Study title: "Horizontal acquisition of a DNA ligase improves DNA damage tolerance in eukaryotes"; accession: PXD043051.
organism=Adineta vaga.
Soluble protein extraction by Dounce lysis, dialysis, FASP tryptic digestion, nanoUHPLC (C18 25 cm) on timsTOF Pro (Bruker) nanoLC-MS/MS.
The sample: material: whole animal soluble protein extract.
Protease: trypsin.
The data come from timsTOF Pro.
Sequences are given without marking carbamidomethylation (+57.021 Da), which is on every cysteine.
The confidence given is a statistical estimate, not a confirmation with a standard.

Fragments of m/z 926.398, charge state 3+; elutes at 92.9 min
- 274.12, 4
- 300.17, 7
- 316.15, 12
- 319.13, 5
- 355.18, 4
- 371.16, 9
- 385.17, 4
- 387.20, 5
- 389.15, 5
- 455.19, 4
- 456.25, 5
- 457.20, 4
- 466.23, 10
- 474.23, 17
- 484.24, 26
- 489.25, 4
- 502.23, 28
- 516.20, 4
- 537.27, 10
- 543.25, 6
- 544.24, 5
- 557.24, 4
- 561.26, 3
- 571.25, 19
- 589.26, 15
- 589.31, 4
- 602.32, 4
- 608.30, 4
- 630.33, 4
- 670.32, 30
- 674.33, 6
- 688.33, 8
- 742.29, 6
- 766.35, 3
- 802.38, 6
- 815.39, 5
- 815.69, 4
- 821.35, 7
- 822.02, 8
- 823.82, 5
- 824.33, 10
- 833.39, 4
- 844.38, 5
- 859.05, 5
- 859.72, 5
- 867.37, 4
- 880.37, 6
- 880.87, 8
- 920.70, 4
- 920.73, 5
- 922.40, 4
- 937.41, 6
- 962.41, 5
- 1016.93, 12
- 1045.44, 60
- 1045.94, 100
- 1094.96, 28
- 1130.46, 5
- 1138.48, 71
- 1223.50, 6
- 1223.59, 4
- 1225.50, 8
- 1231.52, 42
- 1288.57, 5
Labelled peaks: {"466.23": "y4", "537.27": "y5 +A", "674.33": "y6 +H", "802.38": "y7 +Q", "962.41": "y8 +C", "1223.50": "y10 +CT", "742.29": "y12²⁺ +EM", "823.82": "y13²⁺ +Y", "880.37": "y14²⁺ +L", "1016.93": "y16²⁺ +CL", "1045.44": "y17²⁺ +G", "1094.96": "y18²⁺ +V", "1138.48": "y19²⁺ +S", "1231.52": "y20²⁺ +W", "821.35": "y20³⁺", "859.05": "y21³⁺ +I", "316.15": "b3 +SDI", "502.23": "b4 +W", "589.26": "b5 +S", "688.33": "b6 +V", "571.25": "b5-H2O", "670.32": "b6-H2O", "474.23": "a4", "561.26": "a5", "920.73": "prec-NH3³⁺", "274.12": "int. WS", "300.17": "int. IW", "880.87": "y14²⁺ isotope", "1045.94": "y17²⁺ isotope"}
Shortlist:
  SDIWSVGCLLYEMCTCQHAFDGK (confidence 99%)
PTMs: only the fixed ones | Explained intensity: 74% | Bonds covered: 15 of 22 | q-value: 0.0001 | Precursor neutral mass: 2776.172 Da | Order not fixed by the main ion series: S1-D2, C8-L9, E12-M13, C14-T15, F20-K23